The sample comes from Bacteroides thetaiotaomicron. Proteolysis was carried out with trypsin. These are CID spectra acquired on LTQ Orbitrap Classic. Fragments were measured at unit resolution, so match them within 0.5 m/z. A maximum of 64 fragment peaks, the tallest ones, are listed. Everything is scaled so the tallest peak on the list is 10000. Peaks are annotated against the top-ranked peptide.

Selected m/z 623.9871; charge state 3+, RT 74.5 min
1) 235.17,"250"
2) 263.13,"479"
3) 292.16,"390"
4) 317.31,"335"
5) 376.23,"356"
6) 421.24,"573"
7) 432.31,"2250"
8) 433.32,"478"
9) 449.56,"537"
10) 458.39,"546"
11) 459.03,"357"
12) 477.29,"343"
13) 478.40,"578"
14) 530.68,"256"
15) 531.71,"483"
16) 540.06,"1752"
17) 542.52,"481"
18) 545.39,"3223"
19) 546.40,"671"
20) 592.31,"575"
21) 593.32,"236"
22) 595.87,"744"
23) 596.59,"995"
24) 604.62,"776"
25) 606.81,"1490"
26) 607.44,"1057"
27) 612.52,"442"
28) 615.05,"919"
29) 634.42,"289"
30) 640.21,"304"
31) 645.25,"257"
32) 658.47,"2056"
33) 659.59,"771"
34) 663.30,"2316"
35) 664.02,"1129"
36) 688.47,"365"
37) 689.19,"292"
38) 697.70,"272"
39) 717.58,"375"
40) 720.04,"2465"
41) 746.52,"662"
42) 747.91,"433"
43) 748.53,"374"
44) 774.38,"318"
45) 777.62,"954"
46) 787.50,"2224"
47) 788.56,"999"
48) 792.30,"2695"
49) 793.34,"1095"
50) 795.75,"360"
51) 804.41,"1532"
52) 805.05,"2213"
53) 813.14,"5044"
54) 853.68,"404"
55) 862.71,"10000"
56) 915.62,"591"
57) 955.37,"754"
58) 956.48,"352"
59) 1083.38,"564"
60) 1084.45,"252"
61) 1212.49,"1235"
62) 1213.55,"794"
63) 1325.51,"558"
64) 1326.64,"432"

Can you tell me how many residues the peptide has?
The peptide is 16 residues long.

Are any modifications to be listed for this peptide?
None to report.

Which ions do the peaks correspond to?
235.17 a2
263.13 b2
317.31 y3
376.23 b3
432.31 y4
433.32 y4 isotope
458.39 y8++
477.29 b4
478.40 b8++
540.06 y9++
545.39 y5
546.40 y5 isotope
592.31 b5
593.32 b5 isotope
606.81 b10++
645.25 b6-H2O
658.47 y6
659.59 y6 isotope
663.30 b6 or b11++
720.04 b12++
747.91 y13++
774.38 b7-H2O
777.62 b13++
787.50 y7
788.56 y7 isotope
792.30 b7
793.34 b7 isotope
804.41 y14++
813.14 b14++
862.71 b15++
915.62 y8
955.37 b8
956.48 b8 isotope
1083.38 b9
1084.45 b9 isotope
1212.49 b10
1213.55 b10 isotope
1325.51 b11
1326.64 b11 isotope

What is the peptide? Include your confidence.
VYLTDAEYQELIDAVK
Est. probability: 0.99

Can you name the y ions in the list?
y3, y4, y5, y6, y7, y8, y9, y13 and y14.